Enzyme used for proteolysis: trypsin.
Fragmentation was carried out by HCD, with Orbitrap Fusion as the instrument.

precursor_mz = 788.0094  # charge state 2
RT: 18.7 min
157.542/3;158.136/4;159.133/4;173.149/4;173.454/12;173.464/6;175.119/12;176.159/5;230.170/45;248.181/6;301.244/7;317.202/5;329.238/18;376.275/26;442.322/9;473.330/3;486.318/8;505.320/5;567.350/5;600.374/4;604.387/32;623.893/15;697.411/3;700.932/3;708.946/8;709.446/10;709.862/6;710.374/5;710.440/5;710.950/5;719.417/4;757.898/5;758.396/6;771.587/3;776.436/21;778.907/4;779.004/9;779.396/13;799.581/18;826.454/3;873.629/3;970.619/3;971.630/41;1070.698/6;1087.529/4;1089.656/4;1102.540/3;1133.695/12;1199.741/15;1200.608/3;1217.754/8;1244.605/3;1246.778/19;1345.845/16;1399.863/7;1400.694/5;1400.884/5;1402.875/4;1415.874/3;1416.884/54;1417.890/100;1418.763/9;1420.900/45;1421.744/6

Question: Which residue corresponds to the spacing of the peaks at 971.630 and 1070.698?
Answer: The spacing of 99.068 matches valine (V), whose residue mass is 99.068.

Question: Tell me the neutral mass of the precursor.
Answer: Using (m/z − 1.00728) × 2, the mass is 1574.004 Da.

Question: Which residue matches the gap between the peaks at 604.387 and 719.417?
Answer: Gap: 115.030 | Match: aspartate (D) | Residue mass: 115.027

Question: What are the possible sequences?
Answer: (tmt)-VLK(tmt)GDVEK(tmt)
Confidence: high

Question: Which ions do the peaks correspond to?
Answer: cleaved tag 230.17, a1 301.24, b1 329.24, y1 376.28, b2 442.32, b5++ 486.32, y2 505.32, y6++ 567.35, b7++ 600.37, y3 604.39, y7++ 623.89, y4 719.42, a3 771.59, y5 776.44, prec-H2O++ 779.00, b3 799.58, b5 971.63, b6 1070.70, y6 1133.70, b7 1199.74, y7 1246.78

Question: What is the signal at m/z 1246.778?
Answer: The ion observed at m/z 1246.778 is y7. It represents the last 7 residues (LKGDVEK), charge 1+.

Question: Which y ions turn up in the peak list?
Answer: y1, y2, y3, y4, y5, y6 and y7.

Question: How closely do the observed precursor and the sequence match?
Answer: +1.9 ppm, based on a calculated m/z of 788.0079.